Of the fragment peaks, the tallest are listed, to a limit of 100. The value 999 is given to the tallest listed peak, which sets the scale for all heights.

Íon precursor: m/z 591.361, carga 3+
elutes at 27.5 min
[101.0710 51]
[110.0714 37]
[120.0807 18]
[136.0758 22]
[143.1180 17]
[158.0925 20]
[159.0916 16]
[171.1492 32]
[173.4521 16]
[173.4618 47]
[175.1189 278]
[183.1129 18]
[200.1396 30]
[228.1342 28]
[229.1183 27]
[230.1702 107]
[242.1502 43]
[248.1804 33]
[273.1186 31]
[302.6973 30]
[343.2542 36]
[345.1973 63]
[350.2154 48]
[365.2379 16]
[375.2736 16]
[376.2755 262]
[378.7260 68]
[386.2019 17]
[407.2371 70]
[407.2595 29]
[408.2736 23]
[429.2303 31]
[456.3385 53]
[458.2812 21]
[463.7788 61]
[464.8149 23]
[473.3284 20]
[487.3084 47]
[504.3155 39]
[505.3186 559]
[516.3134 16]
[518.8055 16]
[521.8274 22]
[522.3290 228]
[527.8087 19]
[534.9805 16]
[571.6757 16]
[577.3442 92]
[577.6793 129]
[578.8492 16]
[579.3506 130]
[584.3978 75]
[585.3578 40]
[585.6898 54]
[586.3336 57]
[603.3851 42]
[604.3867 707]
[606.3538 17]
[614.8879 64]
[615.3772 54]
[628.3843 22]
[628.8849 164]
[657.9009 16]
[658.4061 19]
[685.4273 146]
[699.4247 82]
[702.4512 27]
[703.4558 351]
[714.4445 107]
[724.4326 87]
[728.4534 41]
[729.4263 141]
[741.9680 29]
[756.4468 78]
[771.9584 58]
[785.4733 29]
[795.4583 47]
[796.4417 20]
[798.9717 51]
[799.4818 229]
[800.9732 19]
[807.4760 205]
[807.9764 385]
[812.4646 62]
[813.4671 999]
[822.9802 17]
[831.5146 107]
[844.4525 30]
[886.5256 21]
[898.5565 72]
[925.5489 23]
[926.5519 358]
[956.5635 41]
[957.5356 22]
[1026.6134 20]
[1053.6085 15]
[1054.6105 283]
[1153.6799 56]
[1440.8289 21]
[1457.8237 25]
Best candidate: (tmt)-DLK(tmt)LDNVLLDR [0.99]
PTMs: a TMT 6/10/11-plex tag on the N-terminus and a TMT 6/10/11-plex tag on K3
Formula: C73[13C]8H140N18[15N]2O23
Monoisotopic mass: 1771.0609 Da
Intensity explained: 23%
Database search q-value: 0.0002
Source protein: Protein kinase C delta type (PRKCD, Q05655)
Location: 473-483
Species: Homo sapiens
Annotated peaks: {"158.0925": "y1-NH3", "175.1189": "y1", "230.1702": "whole tag", "273.1186": "y2-NH3", "345.1973": "b1", "386.2019": "y3-NH3", "408.2736": "b3(2+)", "458.2812": "b2", "464.8149": "b4(2+)", "516.3134": "y4", "522.3290": "b5(2+)", "579.3506": "b6(2+)", "585.3578": "p-H2O(3+)", "585.6898": "p-NH3(3+)", "615.3772": "y5", "628.8849": "b7(2+)", "657.9009": "y9(2+)", "658.4061": "y9(2+)+i", "685.4273": "b8(2+)", "714.4445": "y10(2+)", "729.4263": "y6", "741.9680": "b9(2+)", "799.4818": "b10(2+)", "844.4525": "y7", "957.5356": "y8"}

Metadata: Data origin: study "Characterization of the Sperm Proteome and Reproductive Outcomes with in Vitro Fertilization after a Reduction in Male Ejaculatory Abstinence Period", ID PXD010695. The sample is from Homo sapiens. Sperm proteins digested with trypsin; label-free LC-MS/MS proteomics and analysis of lysine modifications (trimethyl, butyryl, propionyl, malonyl). Sample details: material: sperm from semen; clinical group: normal. The protease used was trypsin. Acquisition details: instrument Orbitrap Fusion, fragmentation HCD.